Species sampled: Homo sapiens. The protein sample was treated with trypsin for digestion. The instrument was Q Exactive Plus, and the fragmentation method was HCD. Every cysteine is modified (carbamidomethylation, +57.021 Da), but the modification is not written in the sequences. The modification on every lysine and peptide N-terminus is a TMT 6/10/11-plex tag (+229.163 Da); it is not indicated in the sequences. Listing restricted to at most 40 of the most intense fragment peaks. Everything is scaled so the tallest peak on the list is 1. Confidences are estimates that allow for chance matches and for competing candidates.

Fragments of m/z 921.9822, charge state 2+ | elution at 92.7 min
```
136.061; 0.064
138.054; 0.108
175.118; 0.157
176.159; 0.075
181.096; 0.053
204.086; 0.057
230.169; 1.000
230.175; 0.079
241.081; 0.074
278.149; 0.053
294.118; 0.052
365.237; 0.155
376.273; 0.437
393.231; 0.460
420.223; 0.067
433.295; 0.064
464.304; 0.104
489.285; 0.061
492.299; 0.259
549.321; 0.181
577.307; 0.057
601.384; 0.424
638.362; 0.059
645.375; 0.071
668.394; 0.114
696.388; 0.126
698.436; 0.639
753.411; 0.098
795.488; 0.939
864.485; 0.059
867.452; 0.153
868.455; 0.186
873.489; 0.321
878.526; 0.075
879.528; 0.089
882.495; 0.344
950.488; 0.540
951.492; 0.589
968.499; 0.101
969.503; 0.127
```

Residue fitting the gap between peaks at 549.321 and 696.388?
A residue mass of 147.068, that of phenylalanine (F), matches the observed gap of 147.067.

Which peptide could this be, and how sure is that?
1. YVGFGNT[Phospho]PPPQK, 0.99

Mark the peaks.
230.169 [tag ion], 795.488 [y5], 698.436 [y4], 951.492 [b7-H3PO4 isotope], 950.488 [b7-H3PO4], 393.231 [b1], 376.273 [y1], 601.384 [y3], 492.299 [b2], 549.321 [b3], 365.237 [a1], 867.452 [b6], 696.388 [b4], 668.394 [a4], 464.304 [a2], 753.411 [b5], 878.526 [y6-H3PO4], 420.223 [int PPPQ]

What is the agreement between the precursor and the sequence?
The expected m/z is 921.9814, making the error +0.8 ppm.

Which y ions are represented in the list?
y1, y3, y4 and y5.

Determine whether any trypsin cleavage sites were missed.
None.

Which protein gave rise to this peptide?
ADP-ribosylation factor GTPase-activating protein 1 (ARFGAP1, Q8N6T3), residues 183 to 194.